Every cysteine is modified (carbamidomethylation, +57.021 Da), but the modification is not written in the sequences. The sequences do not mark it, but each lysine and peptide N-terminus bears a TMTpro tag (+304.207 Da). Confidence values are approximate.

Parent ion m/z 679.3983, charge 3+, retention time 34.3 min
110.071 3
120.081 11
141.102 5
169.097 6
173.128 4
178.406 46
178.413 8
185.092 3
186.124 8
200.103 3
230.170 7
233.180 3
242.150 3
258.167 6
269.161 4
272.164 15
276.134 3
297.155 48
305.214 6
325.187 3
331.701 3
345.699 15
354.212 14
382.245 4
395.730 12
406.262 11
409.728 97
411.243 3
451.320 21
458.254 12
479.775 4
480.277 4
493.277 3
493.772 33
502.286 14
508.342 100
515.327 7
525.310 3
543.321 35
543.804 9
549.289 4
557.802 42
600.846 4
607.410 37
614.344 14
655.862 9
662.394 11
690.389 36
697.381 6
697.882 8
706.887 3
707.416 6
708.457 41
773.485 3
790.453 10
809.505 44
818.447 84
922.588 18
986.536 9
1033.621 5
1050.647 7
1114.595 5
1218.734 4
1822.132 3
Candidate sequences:
- THFQPAQLTTVGK - 99%
Mods: only the fixed ones
Theoretical neutral mass: 2035.1712 Da
Intensity explained: 81%
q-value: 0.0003
Source protein: Adenylosuccinate lyase (ADSL, P30566)
Taxon: Homo sapiens
Termini: one end was not made by the enzyme
Fragment ions:
110.071 3 = imm H
120.081 11 = imm F
141.102 5 = int. PA-CO
169.097 6 = int. PA
173.128 4 = unassigned
178.406 46 = unassigned
178.413 8 = unassigned
185.092 3 = unassigned
186.124 8 = unassigned
200.103 3 = int. AQ
230.170 7 = unassigned
233.180 3 = unassigned
242.150 3 = int. QL
258.167 6 = unassigned
269.161 4 = unassigned
272.164 15 = b(2)++
276.134 3 = int. FQ
297.155 48 = int. QPA
305.214 6 = cleaved tag
325.187 3 = unassigned
331.701 3 = unassigned
345.699 15 = b(3)++
354.212 14 = unassigned
382.245 4 = unassigned
395.730 12 = unassigned
406.262 11 = b(1)
409.728 97 = b(4)++
411.243 3 = unassigned
451.320 21 = y(1)
458.254 12 = b(5)++
479.775 4 = unassigned
480.277 4 = unassigned
493.277 3 = unassigned
493.772 33 = b(6)++
502.286 14 = unassigned
508.342 100 = y(2)
515.327 7 = a(2)
525.310 3 = b(2)-H2O
543.321 35 = b(2)
543.804 9 = unassigned
549.289 4 = b(7)-NH3++
557.802 42 = b(7)++
600.846 4 = unassigned
607.410 37 = y(3)
614.344 14 = b(8)++
655.862 9 = b(9)-H2O++
662.394 11 = a(3)
690.389 36 = b(3)
697.381 6 = unassigned
697.882 8 = unassigned
706.887 3 = unassigned
707.416 6 = unassigned
708.457 41 = y(4)
773.485 3 = unassigned
790.453 10 = a(4)
809.505 44 = y(5)
818.447 84 = b(4)
922.588 18 = y(6)
986.536 9 = b(6)
1033.621 5 = y(7)-NH3
1050.647 7 = y(7)
1114.595 5 = b(7)
1218.734 4 = y(9)
1822.132 3 = unassigned

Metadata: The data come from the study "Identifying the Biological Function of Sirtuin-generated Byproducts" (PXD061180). The analysed material came from Homo sapiens. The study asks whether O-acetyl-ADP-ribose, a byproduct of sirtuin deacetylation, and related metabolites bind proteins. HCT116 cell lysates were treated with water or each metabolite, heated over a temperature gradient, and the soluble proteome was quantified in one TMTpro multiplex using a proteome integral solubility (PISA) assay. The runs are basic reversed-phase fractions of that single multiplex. Experimental condition: strain: HCT116; material: cell lysate; extract: soluble fraction after 48-58 °C heat gradient; multiplexed treatments: water control, O-acetyl-ADP-ribose, ADP-ribose, nicotinamide, NAD, AMP (1 mM each). Proteolysis was carried out with trypsin. Data were collected with HCD fragmentation on Orbitrap Fusion Lumos.